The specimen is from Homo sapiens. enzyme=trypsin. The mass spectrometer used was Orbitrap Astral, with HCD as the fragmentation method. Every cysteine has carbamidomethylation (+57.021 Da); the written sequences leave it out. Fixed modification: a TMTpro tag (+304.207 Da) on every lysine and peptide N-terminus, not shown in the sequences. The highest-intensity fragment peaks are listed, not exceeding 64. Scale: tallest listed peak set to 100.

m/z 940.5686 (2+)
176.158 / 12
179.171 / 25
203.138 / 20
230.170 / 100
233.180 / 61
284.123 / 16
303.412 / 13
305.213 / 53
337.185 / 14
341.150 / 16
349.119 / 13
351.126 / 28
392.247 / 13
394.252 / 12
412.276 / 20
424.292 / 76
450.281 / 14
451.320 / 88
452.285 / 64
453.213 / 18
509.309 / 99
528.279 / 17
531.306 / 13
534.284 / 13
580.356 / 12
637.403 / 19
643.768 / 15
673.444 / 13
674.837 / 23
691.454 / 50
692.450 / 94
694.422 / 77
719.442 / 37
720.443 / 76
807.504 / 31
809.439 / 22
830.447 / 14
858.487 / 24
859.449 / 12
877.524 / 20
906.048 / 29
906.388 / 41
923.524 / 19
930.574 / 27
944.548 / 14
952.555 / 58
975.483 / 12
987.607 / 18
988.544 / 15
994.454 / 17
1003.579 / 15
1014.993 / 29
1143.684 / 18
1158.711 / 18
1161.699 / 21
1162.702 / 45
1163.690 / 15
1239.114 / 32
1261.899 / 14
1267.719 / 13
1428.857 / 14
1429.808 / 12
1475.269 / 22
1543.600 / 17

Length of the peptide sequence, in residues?
Its length is 12 residues.

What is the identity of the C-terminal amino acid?
That is lysine (K).

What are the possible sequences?
FGPIPLGSLGWK
Estimated confidence: very high

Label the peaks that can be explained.
m/z 509.309: b2+
m/z 451.320: y1+
m/z 694.422: y3+
m/z 424.292: a1+
m/z 452.285: b1+
m/z 305.213: intact tag
m/z 719.442: b4+
m/z 807.504: y4+
m/z 1161.699: y8+
m/z 877.524: y5-NH3+
m/z 637.403: y2+
m/z 1143.684: y8-H2O+
m/z 1428.857: y11+
m/z 1429.808: b11+